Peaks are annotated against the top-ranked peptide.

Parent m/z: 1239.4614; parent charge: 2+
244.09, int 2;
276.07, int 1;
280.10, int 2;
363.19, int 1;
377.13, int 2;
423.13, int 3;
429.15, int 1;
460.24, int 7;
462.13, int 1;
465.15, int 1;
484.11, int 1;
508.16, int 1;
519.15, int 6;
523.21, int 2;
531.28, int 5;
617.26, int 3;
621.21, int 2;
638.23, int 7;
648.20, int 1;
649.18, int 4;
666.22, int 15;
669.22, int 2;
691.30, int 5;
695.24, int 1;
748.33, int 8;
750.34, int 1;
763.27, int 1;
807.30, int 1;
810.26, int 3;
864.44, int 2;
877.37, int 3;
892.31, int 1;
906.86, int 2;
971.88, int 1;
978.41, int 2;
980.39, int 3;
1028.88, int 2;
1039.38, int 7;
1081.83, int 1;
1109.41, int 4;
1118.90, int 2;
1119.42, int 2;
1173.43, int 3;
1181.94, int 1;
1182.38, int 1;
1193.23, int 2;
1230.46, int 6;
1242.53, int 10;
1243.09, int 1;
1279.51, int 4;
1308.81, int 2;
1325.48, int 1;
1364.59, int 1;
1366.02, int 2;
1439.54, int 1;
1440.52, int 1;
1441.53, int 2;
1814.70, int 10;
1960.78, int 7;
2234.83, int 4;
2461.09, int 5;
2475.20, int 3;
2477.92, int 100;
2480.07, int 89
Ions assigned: 244.09 (b2) | 363.19 (y3) | 460.24 (y4) | 462.13 (int(C[Carbamidomethyl]N[Deamidated]GE)) | 519.15 (b4) | 531.28 (y5) | 638.23 (a5) | 648.20 (b5-H2O) | 649.18 (b5-NH3) | 666.22 (b5) | 691.30 (y6) | 748.33 (y7) | 763.27 (b6) | 877.37 (y8) | 892.31 (b7) | 906.86 (y16^2+) | 971.88 (y17-NH3^2+) | 978.41 (y9) | 980.39 (y17^2+) | 1028.88 (y18-H2O^2+) | 1039.38 (b8) | 1109.41 (y19-NH3^2+) | 1173.43 (y20-NH3^2+) | 1181.94 (y20^2+) | 1182.38 (b9-NH3) | 1230.46 (parent-H2O^2+) | 1279.51 (y12) | 1439.54 (y13) | 2234.83 (y19) | 2477.92 (parent)
Proposed peptides:
- DQC[Carbamidomethyl]DFPEFC[Carbamidomethyl]N[Deamidated]GETEGC[Carbamidomethyl]APDTK (0.95)
Modified residues: carbamidomethylation on C3, carbamidomethylation on C9, deamidation on N10 and carbamidomethylation on C16 | Calculated mass: 2476.9094 Da | Mass error: -0.4 ppm | Bond coverage: 15 of 20 | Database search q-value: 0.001 | Protein: A disintegrin and metallopeptidase domain 3 (Adam3, F8VQ03) | Residues: 461-481 | Taxon: Mus musculus | Measured neutral mass: 2476.908 Da

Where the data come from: This sample is of Mus musculus origin. Experimental condition: material: sperm from caudal epididymis; time: 8 weeks old; multiplexed genotypes: Tmem232 knockout and wild type. Peptides were generated by digestion with trypsin. The instrument used was timsTOF Pro. Fragment peaks have been charge-reduced to 1+ wherever their charge could be determined.